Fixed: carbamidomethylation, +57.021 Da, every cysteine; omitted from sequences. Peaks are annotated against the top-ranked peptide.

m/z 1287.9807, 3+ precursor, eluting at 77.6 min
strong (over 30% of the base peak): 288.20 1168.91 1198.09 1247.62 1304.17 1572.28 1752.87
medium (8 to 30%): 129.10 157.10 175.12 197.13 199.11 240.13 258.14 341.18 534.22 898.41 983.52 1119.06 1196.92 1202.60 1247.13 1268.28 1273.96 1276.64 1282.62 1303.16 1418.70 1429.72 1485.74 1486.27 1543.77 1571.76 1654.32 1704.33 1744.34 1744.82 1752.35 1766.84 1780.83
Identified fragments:
129.10 GV-CO internal
157.10 GV internal
175.12 y1+
199.11 TP internal
240.13 VSA-H2O internal
258.14 VSA internal
288.20 y2+
534.22 PTYGD internal
983.52 y9+
1119.06 y20++
1168.91 y32+++
1198.09 y22++
1202.60 y33+++
1247.62 y23++
1304.17 y24++
1429.72 y26++
1486.27 y27++
1543.77 y28++
1572.28 y29++
1704.33 y31++
1744.34 y32-NH3++
1752.87 y32++
Hits:
  [+42.0106]-LTTPTYGDLNHLVSATMSGVTTCLRFPGQLNADLR: strong, 90%
Monoisotopic mass: 3860.9189 Da
Share of listed intensity explained: 73%
Residues the ladder does not order: L1-T2, T5-Y6, N10-H11, S14-A15, T16-F26, P27-D33

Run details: The sample analysed here came from Homo sapiens. Sample details: clinical group: histologically normal; time: fetal; material: testis; extract: basic reversed-phase peptide fractionation; method: basic reversed-phase fractionation, LTQ Orbitrap Elite; fraction: 03. The digestion used trypsin. The data were collected using HCD fragmentation.